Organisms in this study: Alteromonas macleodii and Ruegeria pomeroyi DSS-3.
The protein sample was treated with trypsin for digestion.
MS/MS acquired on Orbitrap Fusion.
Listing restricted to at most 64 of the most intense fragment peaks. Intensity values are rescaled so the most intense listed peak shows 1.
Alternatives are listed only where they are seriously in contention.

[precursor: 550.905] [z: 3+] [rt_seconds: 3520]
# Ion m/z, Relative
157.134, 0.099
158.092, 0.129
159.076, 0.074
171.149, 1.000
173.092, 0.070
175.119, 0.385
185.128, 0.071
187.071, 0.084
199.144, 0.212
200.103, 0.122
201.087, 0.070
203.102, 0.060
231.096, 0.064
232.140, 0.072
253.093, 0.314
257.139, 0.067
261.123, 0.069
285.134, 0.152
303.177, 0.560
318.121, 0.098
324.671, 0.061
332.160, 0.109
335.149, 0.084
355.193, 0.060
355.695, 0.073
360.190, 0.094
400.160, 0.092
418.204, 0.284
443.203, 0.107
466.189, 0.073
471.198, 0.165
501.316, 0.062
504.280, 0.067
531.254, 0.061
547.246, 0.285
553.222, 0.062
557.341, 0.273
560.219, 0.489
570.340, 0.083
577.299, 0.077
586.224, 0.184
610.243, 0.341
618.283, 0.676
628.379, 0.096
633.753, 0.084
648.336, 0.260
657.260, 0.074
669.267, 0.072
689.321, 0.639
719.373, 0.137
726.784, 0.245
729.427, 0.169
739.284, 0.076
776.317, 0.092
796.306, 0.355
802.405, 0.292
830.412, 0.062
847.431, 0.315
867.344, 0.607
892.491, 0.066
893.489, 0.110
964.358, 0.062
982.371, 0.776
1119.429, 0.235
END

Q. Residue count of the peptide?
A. Number of residues: 15.

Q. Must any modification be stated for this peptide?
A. Yes, record carbamidomethylation on C14.

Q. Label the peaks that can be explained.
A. 175.119 [y_1 +R] | 335.149 [y_2 +C(cam)] | 466.189 [y_3 +M] | 553.222 [y_4 +S] | 610.243 [y_5 +G] | 739.284 [y_6 +E] | 796.306 [y_7 +G] | 867.344 [y_8 +A] | 982.371 [y_9 +D] | 1119.429 [y_10 +H] | 560.219 [y_10^2] | 633.753 [y_11^2 +F] | 669.267 [y_12^2 +A] | 726.784 [y_13^2 +D] | 776.317 [y_14^2 +V] | 199.144 [b_2 +VV] | 158.092 [y_1-NH3] | 318.121 [y_2-NH3] | 964.358 [y_9-H2O] | 171.149 [a_2] | 159.076 [internal-DA-CO] | 187.071 [internal-DA] | 253.093 [internal-HD] | 257.139 [internal-FH-CO] | 285.134 [internal-FH] | 400.160 [internal-FHD] | 471.198 [internal-DAFH]

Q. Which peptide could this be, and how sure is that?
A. VVDAFHDAGEGSMC(cam)R - high
Probable second peptide in the scan: KSTPYAAQLAAEDAGR (3+, m/z 550.28): 232.140 [y_2] | 303.177 [y_3] | 418.204 [y_4] | 547.246 [y_5] | 577.299 [b_5] | 618.283 [y_6] | 648.336 [b_6] | 689.321 [y_7] | 719.373 [b_7] | 802.405 [y_8] | 847.431 [b_8]